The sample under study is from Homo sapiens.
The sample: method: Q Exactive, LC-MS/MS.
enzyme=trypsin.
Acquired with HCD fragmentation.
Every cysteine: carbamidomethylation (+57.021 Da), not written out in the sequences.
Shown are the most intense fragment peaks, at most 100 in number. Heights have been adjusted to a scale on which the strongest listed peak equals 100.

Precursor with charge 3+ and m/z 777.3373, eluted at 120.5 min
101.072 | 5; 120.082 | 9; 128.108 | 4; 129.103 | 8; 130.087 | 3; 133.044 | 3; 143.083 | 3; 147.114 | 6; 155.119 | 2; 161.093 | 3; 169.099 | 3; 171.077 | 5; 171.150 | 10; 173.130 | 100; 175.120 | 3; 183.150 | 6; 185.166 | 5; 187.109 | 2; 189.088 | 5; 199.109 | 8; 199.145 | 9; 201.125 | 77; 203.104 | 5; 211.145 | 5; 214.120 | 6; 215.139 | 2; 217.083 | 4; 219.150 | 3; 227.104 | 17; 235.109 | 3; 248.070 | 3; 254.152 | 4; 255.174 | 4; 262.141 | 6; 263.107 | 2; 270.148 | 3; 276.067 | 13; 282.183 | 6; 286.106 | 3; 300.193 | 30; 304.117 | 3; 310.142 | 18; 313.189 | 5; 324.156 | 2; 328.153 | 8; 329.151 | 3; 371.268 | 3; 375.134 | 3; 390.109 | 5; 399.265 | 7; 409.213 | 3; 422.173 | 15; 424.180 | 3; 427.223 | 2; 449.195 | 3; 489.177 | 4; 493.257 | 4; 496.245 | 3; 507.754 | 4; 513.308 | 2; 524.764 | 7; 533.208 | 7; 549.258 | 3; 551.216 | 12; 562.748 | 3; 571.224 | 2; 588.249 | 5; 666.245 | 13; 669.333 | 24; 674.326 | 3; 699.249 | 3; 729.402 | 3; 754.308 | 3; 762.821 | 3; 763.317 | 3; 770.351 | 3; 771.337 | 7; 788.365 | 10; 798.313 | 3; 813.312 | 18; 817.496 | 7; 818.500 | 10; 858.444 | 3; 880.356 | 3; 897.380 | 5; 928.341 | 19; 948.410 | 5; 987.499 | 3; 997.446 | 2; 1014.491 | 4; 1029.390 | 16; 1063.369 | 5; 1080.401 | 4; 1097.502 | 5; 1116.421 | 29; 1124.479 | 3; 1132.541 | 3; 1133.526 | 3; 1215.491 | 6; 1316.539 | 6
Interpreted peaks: y1 147.114, y2 262.141, y3 422.173, y4 551.216, y5 666.245, y6 813.312, y7 928.341, y8 1029.390, y9 1116.421, y10 1215.491, y11 1316.539, b2 201.125, b3 300.193, b4 399.265, b5 513.308, b7 788.365, y1-18 129.103, y1-17 130.087, y4-18 533.208, y13-18^2 762.821, b3-18 282.183, b7-18 770.351, b10-18 1097.502, a2 173.130, a4 371.268, precursor-18^3 771.337, internal-ST-28 161.093, internal-VS-18 169.099, internal-ST-18 171.077, internal-VV-28 171.150, internal-VS 187.109, internal-ST 189.088, internal-PE-28 199.109, internal-VV 199.145, internal-VN 214.120, internal-TD 217.083, internal-PE 227.104, internal-CN[+0.9840]-28 248.070, internal-CN[+0.9840] 276.067, internal-STD-18 286.106, internal-STD 304.117, internal-PET-18 310.142, internal-VVN 313.189, internal-PET 328.153, internal-NCN[+0.9840] 390.109, internal-PETV 427.223, internal-VNCN[+0.9840] 489.177, imm(F) 120.082, imm(C(cam)) 133.044, y13-18^2 M+1 763.317
Best candidate: TVVVNCN[+0.9840]PETVSTDFDECDK, 0.50; else TVVVN[+0.9840]CNPETVSTDFDECDK, 0.45
The fragments leave the site open.
Neutral mass: 2328.990 Da